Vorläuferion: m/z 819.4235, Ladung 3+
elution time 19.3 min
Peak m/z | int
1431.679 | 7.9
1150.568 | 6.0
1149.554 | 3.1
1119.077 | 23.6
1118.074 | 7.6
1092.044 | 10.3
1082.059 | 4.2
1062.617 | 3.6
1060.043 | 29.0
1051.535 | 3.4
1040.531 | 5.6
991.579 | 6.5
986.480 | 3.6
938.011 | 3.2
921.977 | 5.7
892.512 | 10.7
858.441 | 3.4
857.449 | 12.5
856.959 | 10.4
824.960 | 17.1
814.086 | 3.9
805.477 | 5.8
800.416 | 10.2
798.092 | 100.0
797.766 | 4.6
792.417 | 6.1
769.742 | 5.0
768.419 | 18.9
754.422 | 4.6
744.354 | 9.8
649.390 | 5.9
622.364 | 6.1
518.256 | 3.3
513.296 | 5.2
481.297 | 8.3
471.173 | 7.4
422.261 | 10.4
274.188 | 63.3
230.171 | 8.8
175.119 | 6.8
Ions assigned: 175.119 y1, 230.171 tag ion, 274.188 y2, 471.173 internal-PEED, 513.296 b4 2+, 518.256 y4, 649.390 internal-YQK[TMT6plex], 744.354 y6, 798.092 precursor-CH4SO 3+, 800.416 b9 2+, 856.959 b10 2+, 986.480 y8, 1040.531 y15 2+, 1092.044 b14 2+, 1149.554 y9, 1431.679 y12
Best candidate: [TMT6plex]-M[Oxidation]YQK[TMT6plex]PANYELPEEDVR
Confidence in the match: 99%
Other candidates: none close
Formula: C103[13C]8H172N24[15N]2O34S; Mass error: +1.1 ppm; Cleavages seen: 9 of 15; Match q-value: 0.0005; Protein: Vacuolar protein sorting-associated protein 28 homolog (CHLRE_16g678100v5, A8J3R6); Residues: 190-205; Taxon: Chlamydomonas reinhardtii; Residues the ladder does not order: Y2-K4, P5-N7, P11-E12, E13-D14

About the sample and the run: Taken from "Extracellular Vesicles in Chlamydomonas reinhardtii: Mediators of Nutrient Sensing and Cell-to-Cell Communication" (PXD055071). The sample is from Chlamydomonas reinhardtii. Proteins were digested with trypsin. Fragmentation by HCD; spectra measured on Orbitrap Fusion.